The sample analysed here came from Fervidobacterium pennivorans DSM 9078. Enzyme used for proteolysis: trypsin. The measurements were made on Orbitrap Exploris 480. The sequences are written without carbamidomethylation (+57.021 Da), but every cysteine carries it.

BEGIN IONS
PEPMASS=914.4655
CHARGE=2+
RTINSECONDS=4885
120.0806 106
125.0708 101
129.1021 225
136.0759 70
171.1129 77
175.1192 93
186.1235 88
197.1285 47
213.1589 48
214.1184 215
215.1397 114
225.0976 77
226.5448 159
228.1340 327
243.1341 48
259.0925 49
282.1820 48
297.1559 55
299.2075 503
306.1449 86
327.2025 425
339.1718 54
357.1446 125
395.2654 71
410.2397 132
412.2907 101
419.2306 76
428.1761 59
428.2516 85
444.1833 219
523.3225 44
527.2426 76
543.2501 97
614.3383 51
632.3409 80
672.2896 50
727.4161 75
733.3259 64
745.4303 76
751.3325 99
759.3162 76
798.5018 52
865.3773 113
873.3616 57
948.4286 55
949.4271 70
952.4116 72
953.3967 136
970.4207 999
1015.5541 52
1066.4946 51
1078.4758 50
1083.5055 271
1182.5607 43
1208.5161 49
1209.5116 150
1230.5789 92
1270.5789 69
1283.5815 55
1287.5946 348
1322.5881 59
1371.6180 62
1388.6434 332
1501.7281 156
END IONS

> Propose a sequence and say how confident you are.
{"IGGVLTGFLPNSEVSHNS": "99%"}

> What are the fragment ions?
120.08 → immonium F
171.11 → b2+
197.13 → internal LT-H2O
213.16 → internal VL
214.12 → internal GGV
215.14 → internal LT
225.10 → internal SH
228.13 → b3+
299.21 → a4+
306.14 → internal TGF
327.20 → b4+
419.23 → internal LTGF
428.18 → internal PNSE
444.18 → y4+
523.32 → b6-H2O+
527.24 → internal PNSEV
543.25 → y5+
672.29 → y6+
727.42 → b8-H2O+
745.43 → b8+
873.36 → y8+
952.41 → y9-H2O+
953.40 → y9-NH3+
970.42 → y9+
1083.51 → y10+
1230.58 → y11+
1270.58 → y12-NH3+
1287.59 → y12+
1371.62 → y13-NH3+
1388.64 → y13+
1501.73 → y14+

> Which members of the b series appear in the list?
b2, b3, b4 and b8.

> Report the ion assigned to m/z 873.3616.
Peak m/z 873.3616 -> y8+: the last 8 residues (NSEVSHNS), charge 1+.